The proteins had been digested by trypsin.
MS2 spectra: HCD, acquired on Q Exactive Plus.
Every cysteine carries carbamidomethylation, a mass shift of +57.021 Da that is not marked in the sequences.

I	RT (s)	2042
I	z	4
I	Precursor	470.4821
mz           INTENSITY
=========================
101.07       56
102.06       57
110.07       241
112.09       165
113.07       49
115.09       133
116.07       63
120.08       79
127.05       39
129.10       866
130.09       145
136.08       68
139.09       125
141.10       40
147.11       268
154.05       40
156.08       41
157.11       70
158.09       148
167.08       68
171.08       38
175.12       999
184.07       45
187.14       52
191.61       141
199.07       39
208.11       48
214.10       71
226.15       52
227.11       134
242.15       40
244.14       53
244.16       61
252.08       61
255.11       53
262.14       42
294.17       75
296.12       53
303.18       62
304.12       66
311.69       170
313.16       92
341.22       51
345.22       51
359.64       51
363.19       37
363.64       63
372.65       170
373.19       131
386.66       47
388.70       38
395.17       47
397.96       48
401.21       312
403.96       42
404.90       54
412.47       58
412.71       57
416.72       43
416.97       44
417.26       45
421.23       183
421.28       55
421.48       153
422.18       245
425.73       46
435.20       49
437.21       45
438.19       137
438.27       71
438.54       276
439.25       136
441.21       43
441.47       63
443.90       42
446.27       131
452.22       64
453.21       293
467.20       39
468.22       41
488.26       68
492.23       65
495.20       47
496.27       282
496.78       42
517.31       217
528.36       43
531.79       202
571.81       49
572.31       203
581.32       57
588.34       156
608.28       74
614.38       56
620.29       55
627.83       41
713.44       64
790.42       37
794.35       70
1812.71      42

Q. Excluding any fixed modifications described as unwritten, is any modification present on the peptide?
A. Yes (phosphorylation on S3).

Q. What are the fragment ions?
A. 175.12 y1 +R, 311.69 y5(2+), 439.25 y8(2+) +GPT, 496.27 y9(2+) +N, 531.79 y10(2+) +A, 581.32 y11(2+) +V, 294.17 b2 +RH, 359.64 b5(2+) +S(+79.97)EQ, 157.11 y1-H2O, 158.09 y1-NH3, 303.18 y5-NH3(2+), 572.31 y11-H2O(2+), 363.19 b3-H3PO4, 492.23 b4-H3PO4, 620.29 b5-H3PO4, 101.07 Imm-Q, 102.06 Imm-E, 110.07 Imm-H, 112.09 Imm-R-NH3

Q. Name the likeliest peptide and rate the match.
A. RHS(+79.97)EQVANGPTPPPRR (0.99)

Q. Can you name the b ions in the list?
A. b2 and b5.

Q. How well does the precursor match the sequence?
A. A theoretical m/z of 470.4825 puts the error at -0.9 ppm.

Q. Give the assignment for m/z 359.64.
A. The annotation at m/z 359.64 is b5(2+), which stands for the first 5 residues (RHSEQ), charge 2+.

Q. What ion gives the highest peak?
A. At m/z 175.12: y1, corresponding to the last residue (R), charge 1+.